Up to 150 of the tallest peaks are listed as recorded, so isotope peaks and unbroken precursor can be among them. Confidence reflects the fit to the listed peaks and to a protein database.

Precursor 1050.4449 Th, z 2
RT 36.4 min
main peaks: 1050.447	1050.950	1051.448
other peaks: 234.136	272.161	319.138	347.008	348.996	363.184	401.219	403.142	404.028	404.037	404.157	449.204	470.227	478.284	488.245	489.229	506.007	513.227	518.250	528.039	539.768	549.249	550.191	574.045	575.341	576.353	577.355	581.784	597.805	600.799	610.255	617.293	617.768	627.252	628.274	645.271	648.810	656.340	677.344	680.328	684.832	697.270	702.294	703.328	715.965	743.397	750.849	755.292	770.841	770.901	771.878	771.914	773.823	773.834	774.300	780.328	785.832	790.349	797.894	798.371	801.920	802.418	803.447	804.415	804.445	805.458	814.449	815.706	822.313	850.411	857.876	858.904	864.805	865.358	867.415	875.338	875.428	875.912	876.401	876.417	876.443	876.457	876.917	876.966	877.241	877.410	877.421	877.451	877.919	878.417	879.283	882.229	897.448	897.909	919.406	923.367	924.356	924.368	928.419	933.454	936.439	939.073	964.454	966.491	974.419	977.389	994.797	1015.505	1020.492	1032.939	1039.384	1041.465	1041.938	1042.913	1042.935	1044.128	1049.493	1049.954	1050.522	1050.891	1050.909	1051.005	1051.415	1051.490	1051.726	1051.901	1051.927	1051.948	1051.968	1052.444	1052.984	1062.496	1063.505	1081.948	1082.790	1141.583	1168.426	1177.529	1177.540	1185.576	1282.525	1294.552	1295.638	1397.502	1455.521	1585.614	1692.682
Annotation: y3 = 363.184, b4 = 403.142, y5 = 575.341, b6-H2O = 627.252, b6 = 645.271, y16-H2O²⁺ = 919.406, b8 = 923.367, y16²⁺ = 928.419, y8 = 933.454, y17-NH3²⁺ = 977.389, p-NH3²⁺ = 1041.938, p²⁺ = 1050.447, y9 = 1062.496, y9 13C = 1063.505, y10 = 1177.529
Call: EDTGIEYDDEDNEVLESK
Match confidence: probable
Other contenders: none close
Modified residues: none
Formula: C86H130N20O41
Error: +2.4 ppm
Explained intensity: 19%
Backbone bonds with an ion: 8 of 17
Organism: Candidatus Lokiarchaeum

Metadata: Sample source (organism): Candidatus Lokiarchaeum ossiferum. Recorded for this sample: material: formaldehyde-crosslinked cell lysate; treatment: IgG beads (control); extract: immunoprecipitation, on-bead digest. Enzyme: trypsin. The instrument used was timsTOF HT.